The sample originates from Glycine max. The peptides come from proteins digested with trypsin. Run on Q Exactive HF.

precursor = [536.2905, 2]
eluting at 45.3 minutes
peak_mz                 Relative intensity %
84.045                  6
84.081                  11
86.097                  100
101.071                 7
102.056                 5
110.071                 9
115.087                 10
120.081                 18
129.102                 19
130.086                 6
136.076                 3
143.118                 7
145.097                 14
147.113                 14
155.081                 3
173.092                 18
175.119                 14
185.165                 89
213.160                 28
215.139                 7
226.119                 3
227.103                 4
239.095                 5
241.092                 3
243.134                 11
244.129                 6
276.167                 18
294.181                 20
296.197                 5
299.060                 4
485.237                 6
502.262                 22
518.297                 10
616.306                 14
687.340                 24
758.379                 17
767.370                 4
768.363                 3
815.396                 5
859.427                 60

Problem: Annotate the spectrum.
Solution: 175.119: y(1), 276.167: y(2), 502.262: y(4), 616.306: y(5), 687.340: y(6), 758.379: y(7), 859.427: y(8), 213.160: b(2), 485.237: y(4)-NH3, 296.197: b(3)-H2O, 185.165: a(2), 145.097: TA-CO internal, 155.081: TA-H2O internal, 173.092: TA internal, 226.119: TAA-H2O internal, 227.103: PE internal, 244.129: TAA internal, 84.045: immonium E-H2O, 86.097: immonium L/I, 102.056: immonium E

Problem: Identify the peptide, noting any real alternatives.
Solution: LVTAANPETR (confidence 0.90)

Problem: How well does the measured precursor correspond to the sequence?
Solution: Compared with the calculated m/z (536.2933), the error amounts to -5.2 ppm.

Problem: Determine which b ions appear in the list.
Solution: b2.

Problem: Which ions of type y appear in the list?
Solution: y1, y2, y4, y5, y6, y7 and y8.